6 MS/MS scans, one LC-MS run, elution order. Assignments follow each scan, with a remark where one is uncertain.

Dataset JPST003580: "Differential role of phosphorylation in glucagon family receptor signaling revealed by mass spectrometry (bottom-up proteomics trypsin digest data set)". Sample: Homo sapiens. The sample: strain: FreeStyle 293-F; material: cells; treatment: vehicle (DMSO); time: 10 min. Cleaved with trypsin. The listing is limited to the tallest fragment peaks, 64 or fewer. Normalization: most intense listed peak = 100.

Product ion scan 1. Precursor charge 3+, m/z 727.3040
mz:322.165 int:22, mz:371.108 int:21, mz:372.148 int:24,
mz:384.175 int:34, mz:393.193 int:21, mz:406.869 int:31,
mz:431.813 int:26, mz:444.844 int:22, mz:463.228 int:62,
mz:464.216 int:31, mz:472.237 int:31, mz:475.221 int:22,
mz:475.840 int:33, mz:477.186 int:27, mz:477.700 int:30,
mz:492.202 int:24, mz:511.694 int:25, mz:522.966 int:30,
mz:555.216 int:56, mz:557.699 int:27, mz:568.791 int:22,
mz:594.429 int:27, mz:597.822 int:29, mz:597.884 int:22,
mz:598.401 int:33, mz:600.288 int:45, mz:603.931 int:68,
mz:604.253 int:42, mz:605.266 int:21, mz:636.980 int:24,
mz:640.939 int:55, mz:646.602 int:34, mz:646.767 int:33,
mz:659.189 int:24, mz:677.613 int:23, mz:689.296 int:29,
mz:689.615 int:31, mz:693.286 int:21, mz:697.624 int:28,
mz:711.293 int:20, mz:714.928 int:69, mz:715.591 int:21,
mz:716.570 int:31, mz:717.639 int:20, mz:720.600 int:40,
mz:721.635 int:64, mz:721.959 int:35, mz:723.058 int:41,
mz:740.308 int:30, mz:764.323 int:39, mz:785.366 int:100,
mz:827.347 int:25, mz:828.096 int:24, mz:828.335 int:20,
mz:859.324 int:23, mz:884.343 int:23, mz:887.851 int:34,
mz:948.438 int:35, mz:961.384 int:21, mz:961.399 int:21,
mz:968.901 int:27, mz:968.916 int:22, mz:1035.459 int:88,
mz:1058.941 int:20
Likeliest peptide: [Carbamidomethyl]-GEQHGSSSGSSSSYGQHGSGSR (50%); else GE[Carbamidomethyl]QHGSSSGSSSSYGQHGSGSR (10%); else GEQH[Carbamidomethyl]GSSSGSSSSYGQHGSGSR (10%)
Peak identities for the leading candidate:
mz:322.165 int:22 label:?, mz:371.108 int:21 label:?, mz:372.148 int:24 label:b3,
mz:384.175 int:34 label:y8-H2O(2+), mz:393.193 int:21 label:y8(2+), mz:406.869 int:31 label:?,
mz:431.813 int:26 label:?, mz:444.844 int:22 label:?, mz:463.228 int:62 label:y5,
mz:464.216 int:31 label:?, mz:472.237 int:31 label:?, mz:475.221 int:22 label:?,
mz:475.840 int:33 label:?, mz:477.186 int:27 label:b10-H2O(2+), mz:477.700 int:30 label:?,
mz:492.202 int:24 label:?, mz:511.694 int:25 label:?, mz:522.966 int:30 label:?,
mz:555.216 int:56 label:?, mz:557.699 int:27 label:?, mz:568.791 int:22 label:?,
mz:594.429 int:27 label:?, mz:597.822 int:29 label:?, mz:597.884 int:22 label:?,
mz:598.401 int:33 label:?, mz:600.288 int:45 label:y6, mz:603.931 int:68 label:?,
mz:604.253 int:42 label:?, mz:605.266 int:21 label:y12(2+), mz:636.980 int:24 label:?,
mz:640.939 int:55 label:?, mz:646.602 int:34 label:?, mz:646.767 int:33 label:?,
mz:659.189 int:24 label:?, mz:677.613 int:23 label:?, mz:689.296 int:29 label:?,
mz:689.615 int:31 label:?, mz:693.286 int:21 label:?, mz:697.624 int:28 label:?,
mz:711.293 int:20 label:?, mz:714.928 int:69 label:?, mz:715.591 int:21 label:?,
mz:716.570 int:31 label:?, mz:717.639 int:20 label:?, mz:720.600 int:40 label:?,
mz:721.635 int:64 label:prec-NH3(3+), mz:721.959 int:35 label:?, mz:723.058 int:41 label:?,
mz:740.308 int:30 label:b7, mz:764.323 int:39 label:y16(2+), mz:785.366 int:100 label:y8,
mz:827.347 int:25 label:y18-H2O(2+), mz:828.096 int:24 label:?, mz:828.335 int:20 label:?,
mz:859.324 int:23 label:?, mz:884.343 int:23 label:b9, mz:887.851 int:34 label:b18(2+),
mz:948.438 int:35 label:y9, mz:961.384 int:21 label:?, mz:961.399 int:21 label:?,
mz:968.901 int:27 label:?, mz:968.916 int:22 label:y20(2+), mz:1035.459 int:88 label:y10,
mz:1058.941 int:20 label:?

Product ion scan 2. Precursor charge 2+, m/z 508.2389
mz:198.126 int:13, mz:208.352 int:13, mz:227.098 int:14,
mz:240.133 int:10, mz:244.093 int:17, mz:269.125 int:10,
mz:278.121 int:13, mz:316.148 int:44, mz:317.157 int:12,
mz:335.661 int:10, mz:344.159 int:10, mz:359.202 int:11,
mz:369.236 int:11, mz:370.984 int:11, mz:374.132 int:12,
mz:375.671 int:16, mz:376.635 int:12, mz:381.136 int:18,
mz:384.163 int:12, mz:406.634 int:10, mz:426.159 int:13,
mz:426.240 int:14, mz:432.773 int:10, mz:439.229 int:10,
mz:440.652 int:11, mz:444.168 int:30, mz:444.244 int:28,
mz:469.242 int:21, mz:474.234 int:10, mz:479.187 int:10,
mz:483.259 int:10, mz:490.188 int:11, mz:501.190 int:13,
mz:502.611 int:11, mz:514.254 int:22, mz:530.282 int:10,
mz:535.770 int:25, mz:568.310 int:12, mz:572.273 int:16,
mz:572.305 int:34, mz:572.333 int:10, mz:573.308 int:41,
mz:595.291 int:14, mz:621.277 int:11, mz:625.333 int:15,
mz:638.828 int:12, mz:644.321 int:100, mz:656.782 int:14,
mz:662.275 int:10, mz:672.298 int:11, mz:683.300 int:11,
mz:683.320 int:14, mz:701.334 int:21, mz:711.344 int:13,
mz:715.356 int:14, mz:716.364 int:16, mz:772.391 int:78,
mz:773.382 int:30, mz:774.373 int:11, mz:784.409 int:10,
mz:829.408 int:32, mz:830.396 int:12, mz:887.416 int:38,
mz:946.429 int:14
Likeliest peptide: [Carbamidomethyl]-ADGAEAKPAE (70%)
Peak identities:
mz:198.126 int:13 label:?, mz:208.352 int:13 label:?, mz:227.098 int:14 label:?,
mz:240.133 int:10 label:?, mz:244.093 int:17 label:b2, mz:269.125 int:10 label:?,
mz:278.121 int:13 label:?, mz:316.148 int:44 label:y3, mz:317.157 int:12 label:?,
mz:335.661 int:10 label:?, mz:344.159 int:10 label:?, mz:359.202 int:11 label:?,
mz:369.236 int:11 label:?, mz:370.984 int:11 label:?, mz:374.132 int:12 label:?,
mz:375.671 int:16 label:?, mz:376.635 int:12 label:?, mz:381.136 int:18 label:?,
mz:384.163 int:12 label:?, mz:406.634 int:10 label:?, mz:426.159 int:13 label:?,
mz:426.240 int:14 label:y4-H2O, mz:432.773 int:10 label:?, mz:439.229 int:10 label:?,
mz:440.652 int:11 label:?, mz:444.168 int:30 label:?, mz:444.244 int:28 label:y4,
mz:469.242 int:21 label:?, mz:474.234 int:10 label:?, mz:479.187 int:10 label:?,
mz:483.259 int:10 label:?, mz:490.188 int:11 label:?, mz:501.190 int:13 label:b5,
mz:502.611 int:11 label:?, mz:514.254 int:22 label:?, mz:530.282 int:10 label:?,
mz:535.770 int:25 label:?, mz:568.310 int:12 label:?, mz:572.273 int:16 label:?,
mz:572.305 int:34 label:?, mz:572.333 int:10 label:?, mz:573.308 int:41 label:?,
mz:595.291 int:14 label:?, mz:621.277 int:11 label:?, mz:625.333 int:15 label:?,
mz:638.828 int:12 label:?, mz:644.321 int:100 label:y6, mz:656.782 int:14 label:?,
mz:662.275 int:10 label:?, mz:672.298 int:11 label:?, mz:683.300 int:11 label:b7-NH3,
mz:683.320 int:14 label:?, mz:701.334 int:21 label:?, mz:711.344 int:13 label:?,
mz:715.356 int:14 label:y7, mz:716.364 int:16 label:?, mz:772.391 int:78 label:y8,
mz:773.382 int:30 label:?, mz:774.373 int:11 label:?, mz:784.409 int:10 label:?,
mz:829.408 int:32 label:?, mz:830.396 int:12 label:?, mz:887.416 int:38 label:y9,
mz:946.429 int:14 label:?

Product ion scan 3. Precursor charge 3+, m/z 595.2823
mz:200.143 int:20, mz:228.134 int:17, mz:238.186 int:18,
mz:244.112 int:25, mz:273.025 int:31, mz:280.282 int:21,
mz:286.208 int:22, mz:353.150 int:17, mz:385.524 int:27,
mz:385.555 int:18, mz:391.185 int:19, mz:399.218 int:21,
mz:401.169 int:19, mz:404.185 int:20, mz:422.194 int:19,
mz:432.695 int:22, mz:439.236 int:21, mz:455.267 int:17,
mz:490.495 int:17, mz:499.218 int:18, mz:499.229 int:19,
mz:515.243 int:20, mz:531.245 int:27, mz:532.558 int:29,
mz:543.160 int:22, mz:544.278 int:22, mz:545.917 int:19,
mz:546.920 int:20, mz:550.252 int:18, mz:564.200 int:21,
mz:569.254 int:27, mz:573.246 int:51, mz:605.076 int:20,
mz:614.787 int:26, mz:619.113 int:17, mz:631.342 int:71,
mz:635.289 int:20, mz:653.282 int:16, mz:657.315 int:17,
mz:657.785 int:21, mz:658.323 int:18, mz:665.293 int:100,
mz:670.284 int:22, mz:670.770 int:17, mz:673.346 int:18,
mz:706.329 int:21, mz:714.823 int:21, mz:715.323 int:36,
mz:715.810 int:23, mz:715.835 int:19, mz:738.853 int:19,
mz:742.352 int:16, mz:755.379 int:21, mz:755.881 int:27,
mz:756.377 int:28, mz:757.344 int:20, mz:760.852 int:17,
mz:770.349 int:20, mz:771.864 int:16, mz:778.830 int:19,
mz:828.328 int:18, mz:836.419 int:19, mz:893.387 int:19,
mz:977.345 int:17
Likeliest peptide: no confident match

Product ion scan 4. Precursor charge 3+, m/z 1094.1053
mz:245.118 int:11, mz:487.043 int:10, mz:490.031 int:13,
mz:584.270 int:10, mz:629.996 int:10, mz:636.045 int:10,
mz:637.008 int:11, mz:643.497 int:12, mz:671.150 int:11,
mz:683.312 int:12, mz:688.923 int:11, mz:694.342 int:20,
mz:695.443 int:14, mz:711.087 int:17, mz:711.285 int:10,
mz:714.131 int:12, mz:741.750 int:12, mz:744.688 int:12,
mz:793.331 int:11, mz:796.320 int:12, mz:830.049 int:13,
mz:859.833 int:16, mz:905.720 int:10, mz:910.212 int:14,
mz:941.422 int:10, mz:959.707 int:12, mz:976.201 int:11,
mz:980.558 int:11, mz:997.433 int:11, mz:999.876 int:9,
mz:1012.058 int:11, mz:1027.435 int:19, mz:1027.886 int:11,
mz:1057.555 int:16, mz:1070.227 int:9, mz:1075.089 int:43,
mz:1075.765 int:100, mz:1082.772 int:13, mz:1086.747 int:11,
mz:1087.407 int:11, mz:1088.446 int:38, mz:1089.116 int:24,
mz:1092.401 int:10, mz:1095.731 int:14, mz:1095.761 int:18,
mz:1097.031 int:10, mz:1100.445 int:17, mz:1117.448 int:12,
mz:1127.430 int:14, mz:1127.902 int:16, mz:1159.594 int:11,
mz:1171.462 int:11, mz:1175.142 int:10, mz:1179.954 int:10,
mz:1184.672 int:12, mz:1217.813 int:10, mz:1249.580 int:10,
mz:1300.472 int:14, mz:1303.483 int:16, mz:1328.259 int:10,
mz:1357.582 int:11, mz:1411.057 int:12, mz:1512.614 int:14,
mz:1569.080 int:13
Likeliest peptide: [Carbamidomethyl]-GGSGGSHGGGSGFGGESGGSYGGGEEASGSGGGYGGGSGK (20%); else GGSGGSH[Carbamidomethyl]GGGSGFGGESGGSYGGGEEASGSGGGYGGGSGK (5%)
Peak identities for the leading candidate:
mz:245.118 int:11 label:?, mz:487.043 int:10 label:?, mz:490.031 int:13 label:?,
mz:584.270 int:10 label:?, mz:629.996 int:10 label:?, mz:636.045 int:10 label:?,
mz:637.008 int:11 label:?, mz:643.497 int:12 label:?, mz:671.150 int:11 label:?,
mz:683.312 int:12 label:?, mz:688.923 int:11 label:?, mz:694.342 int:20 label:?,
mz:695.443 int:14 label:?, mz:711.087 int:17 label:?, mz:711.285 int:10 label:b9,
mz:714.131 int:12 label:?, mz:741.750 int:12 label:?, mz:744.688 int:12 label:?,
mz:793.331 int:11 label:?, mz:796.320 int:12 label:?, mz:830.049 int:13 label:?,
mz:859.833 int:16 label:?, mz:905.720 int:10 label:?, mz:910.212 int:14 label:?,
mz:941.422 int:10 label:?, mz:959.707 int:12 label:?, mz:976.201 int:11 label:?,
mz:980.558 int:11 label:?, mz:997.433 int:11 label:?, mz:999.876 int:9 label:?,
mz:1012.058 int:11 label:?, mz:1027.435 int:19 label:y13, mz:1027.886 int:11 label:?,
mz:1057.555 int:16 label:?, mz:1070.227 int:9 label:?, mz:1075.089 int:43 label:?,
mz:1075.765 int:100 label:?, mz:1082.772 int:13 label:?, mz:1086.747 int:11 label:?,
mz:1087.407 int:11 label:?, mz:1088.446 int:38 label:prec-NH3(3+), mz:1089.116 int:24 label:?,
mz:1092.401 int:10 label:?, mz:1095.731 int:14 label:?, mz:1095.761 int:18 label:?,
mz:1097.031 int:10 label:?, mz:1100.445 int:17 label:?, mz:1117.448 int:12 label:?,
mz:1127.430 int:14 label:b27(2+), mz:1127.902 int:16 label:?, mz:1159.594 int:11 label:?,
mz:1171.462 int:11 label:?, mz:1175.142 int:10 label:?, mz:1179.954 int:10 label:?,
mz:1184.672 int:12 label:?, mz:1217.813 int:10 label:?, mz:1249.580 int:10 label:?,
mz:1300.472 int:14 label:?, mz:1303.483 int:16 label:?, mz:1328.259 int:10 label:?,
mz:1357.582 int:11 label:?, mz:1411.057 int:12 label:y34(2+), mz:1512.614 int:14 label:?,
mz:1569.080 int:13 label:?

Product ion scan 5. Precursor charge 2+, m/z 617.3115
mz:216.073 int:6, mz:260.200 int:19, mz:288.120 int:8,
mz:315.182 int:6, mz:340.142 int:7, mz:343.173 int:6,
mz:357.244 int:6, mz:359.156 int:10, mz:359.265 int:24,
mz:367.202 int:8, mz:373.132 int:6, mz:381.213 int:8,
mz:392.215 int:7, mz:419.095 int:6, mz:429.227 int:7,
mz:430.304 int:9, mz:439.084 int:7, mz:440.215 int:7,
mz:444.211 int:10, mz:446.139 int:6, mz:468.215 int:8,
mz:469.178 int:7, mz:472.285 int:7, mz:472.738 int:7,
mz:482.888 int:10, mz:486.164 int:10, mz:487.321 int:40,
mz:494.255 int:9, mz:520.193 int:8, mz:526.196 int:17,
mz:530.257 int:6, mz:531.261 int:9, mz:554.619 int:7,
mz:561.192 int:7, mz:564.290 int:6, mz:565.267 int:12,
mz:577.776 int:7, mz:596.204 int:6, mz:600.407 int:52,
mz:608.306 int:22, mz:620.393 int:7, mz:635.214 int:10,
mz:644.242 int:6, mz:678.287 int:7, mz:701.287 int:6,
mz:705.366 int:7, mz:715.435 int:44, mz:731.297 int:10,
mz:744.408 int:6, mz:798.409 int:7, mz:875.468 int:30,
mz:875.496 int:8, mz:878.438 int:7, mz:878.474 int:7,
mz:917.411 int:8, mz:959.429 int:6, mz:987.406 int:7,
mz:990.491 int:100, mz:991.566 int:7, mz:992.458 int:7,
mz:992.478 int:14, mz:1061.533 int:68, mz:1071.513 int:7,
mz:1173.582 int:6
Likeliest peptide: ATADC[Carbamidomethyl]DLGAVLK (99%)
Molecular formula: C51H88N14O19S | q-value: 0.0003 | Source protein: Pyruvate dehydrogenase protein X component, mitochondrial (PDHX, O00330) | Residues the ladder does not order: A1-T2, L11-K12
Peak identities:
mz:216.073 int:6 label:?, mz:260.200 int:19 label:y2, mz:288.120 int:8 label:int. TAD,
mz:315.182 int:6 label:?, mz:340.142 int:7 label:?, mz:343.173 int:6 label:?,
mz:357.244 int:6 label:?, mz:359.156 int:10 label:b4, mz:359.265 int:24 label:y3,
mz:367.202 int:8 label:?, mz:373.132 int:6 label:?, mz:381.213 int:8 label:?,
mz:392.215 int:7 label:?, mz:419.095 int:6 label:?, mz:429.227 int:7 label:y8-H2O(2+),
mz:430.304 int:9 label:y4, mz:439.084 int:7 label:?, mz:440.215 int:7 label:?,
mz:444.211 int:10 label:?, mz:446.139 int:6 label:?, mz:468.215 int:8 label:?,
mz:469.178 int:7 label:?, mz:472.285 int:7 label:?, mz:472.738 int:7 label:?,
mz:482.888 int:10 label:?, mz:486.164 int:10 label:?, mz:487.321 int:40 label:y5,
mz:494.255 int:9 label:?, mz:520.193 int:8 label:?, mz:526.196 int:17 label:?,
mz:530.257 int:6 label:?, mz:531.261 int:9 label:y10(2+), mz:554.619 int:7 label:?,
mz:561.192 int:7 label:?, mz:564.290 int:6 label:?, mz:565.267 int:12 label:?,
mz:577.776 int:7 label:?, mz:596.204 int:6 label:?, mz:600.407 int:52 label:y6,
mz:608.306 int:22 label:prec-H2O(2+), mz:620.393 int:7 label:?, mz:635.214 int:10 label:?,
mz:644.242 int:6 label:?, mz:678.287 int:7 label:?, mz:701.287 int:6 label:?,
mz:705.366 int:7 label:?, mz:715.435 int:44 label:y7, mz:731.297 int:10 label:?,
mz:744.408 int:6 label:?, mz:798.409 int:7 label:?, mz:875.468 int:30 label:y8,
mz:875.496 int:8 label:?, mz:878.438 int:7 label:?, mz:878.474 int:7 label:?,
mz:917.411 int:8 label:?, mz:959.429 int:6 label:?, mz:987.406 int:7 label:?,
mz:990.491 int:100 label:y9, mz:991.566 int:7 label:?, mz:992.458 int:7 label:?,
mz:992.478 int:14 label:?, mz:1061.533 int:68 label:y10, mz:1071.513 int:7 label:?,
mz:1173.582 int:6 label:?

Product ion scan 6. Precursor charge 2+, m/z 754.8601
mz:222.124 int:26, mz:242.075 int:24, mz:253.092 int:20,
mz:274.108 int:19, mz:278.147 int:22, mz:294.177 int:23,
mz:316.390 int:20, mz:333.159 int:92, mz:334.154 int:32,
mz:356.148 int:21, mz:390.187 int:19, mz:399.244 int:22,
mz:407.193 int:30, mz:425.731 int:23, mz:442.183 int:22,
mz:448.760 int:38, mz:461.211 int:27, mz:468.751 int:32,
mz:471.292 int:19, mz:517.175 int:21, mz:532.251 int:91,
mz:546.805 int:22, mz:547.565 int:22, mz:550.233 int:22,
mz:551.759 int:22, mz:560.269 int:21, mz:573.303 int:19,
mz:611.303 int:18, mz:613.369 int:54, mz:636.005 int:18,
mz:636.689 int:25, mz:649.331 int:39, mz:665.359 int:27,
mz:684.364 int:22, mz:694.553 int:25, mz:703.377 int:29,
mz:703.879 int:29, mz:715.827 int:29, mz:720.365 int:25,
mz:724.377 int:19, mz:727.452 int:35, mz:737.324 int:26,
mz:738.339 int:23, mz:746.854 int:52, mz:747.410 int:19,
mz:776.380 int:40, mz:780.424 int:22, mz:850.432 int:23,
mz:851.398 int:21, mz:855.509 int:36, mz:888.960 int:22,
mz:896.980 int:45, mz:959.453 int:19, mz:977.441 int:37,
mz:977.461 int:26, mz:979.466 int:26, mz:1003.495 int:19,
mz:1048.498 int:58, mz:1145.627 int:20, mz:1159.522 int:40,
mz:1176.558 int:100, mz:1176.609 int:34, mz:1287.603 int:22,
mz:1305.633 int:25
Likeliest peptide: [Carbamidomethyl]-FQQAQEELAEMK (40%)
Peak identities:
mz:222.124 int:26 label:?, mz:242.075 int:24 label:?, mz:253.092 int:20 label:?,
mz:274.108 int:19 label:?, mz:278.147 int:22 label:?, mz:294.177 int:23 label:?,
mz:316.390 int:20 label:?, mz:333.159 int:92 label:b2, mz:334.154 int:32 label:?,
mz:356.148 int:21 label:?, mz:390.187 int:19 label:?, mz:399.244 int:22 label:?,
mz:407.193 int:30 label:y3, mz:425.731 int:23 label:?, mz:442.183 int:22 label:?,
mz:448.760 int:38 label:?, mz:461.211 int:27 label:b3, mz:468.751 int:32 label:?,
mz:471.292 int:19 label:?, mz:517.175 int:21 label:?, mz:532.251 int:91 label:b4,
mz:546.805 int:22 label:?, mz:547.565 int:22 label:?, mz:550.233 int:22 label:?,
mz:551.759 int:22 label:?, mz:560.269 int:21 label:?, mz:573.303 int:19 label:y5-H2O,
mz:611.303 int:18 label:?, mz:613.369 int:54 label:?, mz:636.005 int:18 label:?,
mz:636.689 int:25 label:?, mz:649.331 int:39 label:?, mz:665.359 int:27 label:?,
mz:684.364 int:22 label:?, mz:694.553 int:25 label:?, mz:703.377 int:29 label:?,
mz:703.879 int:29 label:?, mz:715.827 int:29 label:?, mz:720.365 int:25 label:y6,
mz:724.377 int:19 label:?, mz:727.452 int:35 label:?, mz:737.324 int:26 label:?,
mz:738.339 int:23 label:?, mz:746.854 int:52 label:?, mz:747.410 int:19 label:?,
mz:776.380 int:40 label:?, mz:780.424 int:22 label:?, mz:850.432 int:23 label:?,
mz:851.398 int:21 label:?, mz:855.509 int:36 label:?, mz:888.960 int:22 label:?,
mz:896.980 int:45 label:?, mz:959.453 int:19 label:y8-H2O, mz:977.441 int:37 label:?,
mz:977.461 int:26 label:y8, mz:979.466 int:26 label:?, mz:1003.495 int:19 label:?,
mz:1048.498 int:58 label:y9, mz:1145.627 int:20 label:?, mz:1159.522 int:40 label:y10-NH3,
mz:1176.558 int:100 label:y10, mz:1176.609 int:34 label:?, mz:1287.603 int:22 label:y11-NH3,
mz:1305.633 int:25 label:?